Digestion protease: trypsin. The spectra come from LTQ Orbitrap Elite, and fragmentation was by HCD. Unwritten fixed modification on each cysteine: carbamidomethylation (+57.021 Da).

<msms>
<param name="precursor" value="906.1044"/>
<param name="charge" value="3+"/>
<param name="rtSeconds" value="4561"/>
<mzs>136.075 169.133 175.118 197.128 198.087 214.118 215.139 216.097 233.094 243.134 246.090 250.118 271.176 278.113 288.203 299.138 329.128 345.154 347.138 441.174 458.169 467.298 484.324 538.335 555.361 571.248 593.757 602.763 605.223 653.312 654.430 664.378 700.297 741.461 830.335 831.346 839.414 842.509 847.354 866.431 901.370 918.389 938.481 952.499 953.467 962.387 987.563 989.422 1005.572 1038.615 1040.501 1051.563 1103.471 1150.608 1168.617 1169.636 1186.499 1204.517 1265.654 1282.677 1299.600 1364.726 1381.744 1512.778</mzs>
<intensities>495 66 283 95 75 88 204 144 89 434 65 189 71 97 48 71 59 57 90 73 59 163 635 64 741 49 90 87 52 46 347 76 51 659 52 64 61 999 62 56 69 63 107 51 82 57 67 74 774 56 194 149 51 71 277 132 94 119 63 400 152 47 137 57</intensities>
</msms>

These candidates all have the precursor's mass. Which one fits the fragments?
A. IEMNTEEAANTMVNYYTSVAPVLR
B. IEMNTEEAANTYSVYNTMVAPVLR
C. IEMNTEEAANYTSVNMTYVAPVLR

It is A, IEMNTEEAANTMVNYYTSVAPVLR. In terms of matched b and y ions, the counts are 17 for A, 12 for B and 10 for C.

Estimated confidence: high, 99%
Annotation: [(842.51, "y8"), (1005.57, "y9"), (555.36, "y5"), (741.46, "y7"), (484.32, "y4"), (136.08, "imm Y"), (243.13, "b2"), (1282.68, "y11"), (654.43, "y6"), (175.12, "y1"), (215.14, "a2"), (250.12, "internal-NY-CO"), (467.30, "y4-NH3"), (216.10, "internal-NT"), (1381.74, "y12"), (1204.52, "b11"), (278.11, "internal-NY"), (197.13, "internal-PV"), (1186.50, "b11-H2O"), (347.14, "internal-MNT"), (233.09, "internal-TM"), (214.12, "internal-VN"), (198.09, "internal-NT-H2O"), (989.42, "b9"), (441.17, "internal-NYY"), (271.18, "y2-NH3"), (901.37, "b8-NH3"), (987.56, "y9-H2O"), (169.13, "internal-PV-CO"), (246.09, "internal-MN"), (538.34, "y5-NH3"), (918.39, "b8"), (1265.65, "y11-NH3"), (847.35, "b7"), (329.13, "internal-MNT-H2O"), (1512.78, "y13"), (700.30, "b6-H2O"), (1103.47, "b10"), (571.25, "b5-H2O"), (288.20, "y2"), (1364.73, "y12-NH3")]